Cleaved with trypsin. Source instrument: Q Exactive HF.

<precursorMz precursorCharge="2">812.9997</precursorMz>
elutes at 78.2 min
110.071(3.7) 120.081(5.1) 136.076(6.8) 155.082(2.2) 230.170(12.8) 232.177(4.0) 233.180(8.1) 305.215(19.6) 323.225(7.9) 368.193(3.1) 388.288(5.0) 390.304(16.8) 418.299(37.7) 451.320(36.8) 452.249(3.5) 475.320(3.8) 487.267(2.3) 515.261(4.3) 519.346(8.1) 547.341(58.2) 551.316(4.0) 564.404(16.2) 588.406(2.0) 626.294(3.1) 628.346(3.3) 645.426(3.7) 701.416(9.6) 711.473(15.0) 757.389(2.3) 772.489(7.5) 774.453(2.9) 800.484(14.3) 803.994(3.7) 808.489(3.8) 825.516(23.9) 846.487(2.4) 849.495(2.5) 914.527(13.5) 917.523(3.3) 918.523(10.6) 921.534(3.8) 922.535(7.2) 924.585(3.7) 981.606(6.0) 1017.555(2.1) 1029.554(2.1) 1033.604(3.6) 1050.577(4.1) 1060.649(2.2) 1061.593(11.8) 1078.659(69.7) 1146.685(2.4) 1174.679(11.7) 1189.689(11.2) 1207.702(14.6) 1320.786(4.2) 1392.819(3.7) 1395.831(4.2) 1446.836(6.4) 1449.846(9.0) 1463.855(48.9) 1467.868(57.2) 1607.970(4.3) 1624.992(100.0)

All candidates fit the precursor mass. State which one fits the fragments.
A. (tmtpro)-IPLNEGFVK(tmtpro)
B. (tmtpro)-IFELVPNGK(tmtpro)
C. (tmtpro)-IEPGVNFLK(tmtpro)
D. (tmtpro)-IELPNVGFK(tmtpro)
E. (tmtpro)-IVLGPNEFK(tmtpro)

Choose C, (tmtpro)-IEPGVNFLK(tmtpro).

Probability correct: 99%
Ions assigned: 451.320 -> y1; 564.404 -> y2; 711.473 -> y3; 825.516 -> y4; 924.585 -> y5; 981.606 -> y6; 1078.659 -> y7; 1207.702 -> y8; 418.299 -> b1; 547.341 -> b2; 701.416 -> b4; 800.484 -> b5; 914.527 -> b6; 1061.593 -> b7; 1174.679 -> b8; 808.489 -> y4-NH3; 1189.689 -> y8-H2O; 390.304 -> a1; 519.346 -> a2; 772.489 -> a5; 1033.604 -> a7; 1146.685 -> a8; 803.994 -> p-H2O++; 1624.992 -> p; 155.082 -> int(PG); 368.193 -> int(PGVN); 515.261 -> int(PGVNF); 628.346 -> int(PGVNFL); 120.081 -> imm F; 305.215 -> tag ion